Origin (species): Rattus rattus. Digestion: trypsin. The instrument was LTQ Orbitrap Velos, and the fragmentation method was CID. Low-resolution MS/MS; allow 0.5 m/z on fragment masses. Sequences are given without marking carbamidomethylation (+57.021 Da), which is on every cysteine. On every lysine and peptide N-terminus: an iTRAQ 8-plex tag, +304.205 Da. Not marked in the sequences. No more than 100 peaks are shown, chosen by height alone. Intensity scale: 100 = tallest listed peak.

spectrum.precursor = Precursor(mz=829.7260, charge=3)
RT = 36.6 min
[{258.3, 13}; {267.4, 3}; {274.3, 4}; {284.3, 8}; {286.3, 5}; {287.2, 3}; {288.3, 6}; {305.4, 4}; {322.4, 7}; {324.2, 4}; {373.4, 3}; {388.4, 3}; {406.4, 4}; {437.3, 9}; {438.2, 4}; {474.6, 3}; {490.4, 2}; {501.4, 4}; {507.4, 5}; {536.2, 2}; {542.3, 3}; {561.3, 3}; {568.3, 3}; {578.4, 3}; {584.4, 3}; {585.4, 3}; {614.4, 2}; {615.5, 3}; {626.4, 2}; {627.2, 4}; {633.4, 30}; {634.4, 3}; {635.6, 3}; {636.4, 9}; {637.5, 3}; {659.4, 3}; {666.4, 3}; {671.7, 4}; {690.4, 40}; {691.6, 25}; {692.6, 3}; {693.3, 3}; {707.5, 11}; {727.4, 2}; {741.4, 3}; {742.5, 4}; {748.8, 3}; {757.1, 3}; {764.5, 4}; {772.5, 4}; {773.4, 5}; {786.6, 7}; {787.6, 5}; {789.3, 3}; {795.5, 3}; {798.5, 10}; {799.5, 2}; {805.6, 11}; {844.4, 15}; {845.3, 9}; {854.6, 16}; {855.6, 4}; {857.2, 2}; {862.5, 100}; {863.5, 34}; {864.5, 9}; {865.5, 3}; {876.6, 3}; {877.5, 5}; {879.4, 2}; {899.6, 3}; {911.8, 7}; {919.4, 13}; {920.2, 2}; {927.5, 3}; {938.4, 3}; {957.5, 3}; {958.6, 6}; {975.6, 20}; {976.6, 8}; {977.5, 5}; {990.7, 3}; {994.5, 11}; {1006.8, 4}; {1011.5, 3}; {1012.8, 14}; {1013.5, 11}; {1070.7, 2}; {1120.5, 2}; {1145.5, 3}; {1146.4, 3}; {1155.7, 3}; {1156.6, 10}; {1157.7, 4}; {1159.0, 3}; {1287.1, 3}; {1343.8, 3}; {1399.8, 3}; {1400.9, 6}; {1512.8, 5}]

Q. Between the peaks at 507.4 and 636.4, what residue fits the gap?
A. It works out to 129.0, which fits glutamate (E) (residue mass 129.0).

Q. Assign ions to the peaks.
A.
- y2, 322.4
- b1, 406.4
- y3, 437.3
- y3 isotope, 438.2
- b2, 507.4
- y5, 633.4
- y5 isotope, 634.4
- b3, 636.4
- b3 isotope, 637.5
- y13 2+, 666.4
- y6, 690.4
- b4, 707.5
- y7, 805.6
- y8-H2O, 844.4
- y8-H2O isotope, 845.3
- b5, 854.6
- b5 isotope, 855.6
- y8, 862.5
- y8 isotope, 863.5
- y9, 975.6
- b7-H2O, 994.5
- b7, 1012.8
- b9, 1156.6
- b9 isotope, 1157.7
- b12, 1399.8
- b13, 1512.8

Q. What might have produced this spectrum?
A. TTEAM(ox)GTGSGEGLLGDGPVDM(ox)R (confidence 99%)

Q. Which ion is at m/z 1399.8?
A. m/z 1399.8 is b12: the first 12 residues (TTEAMGTGSGEG), charge 1+.

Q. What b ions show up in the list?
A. b1, b2, b3, b4, b5, b7, b9, b12 and b13.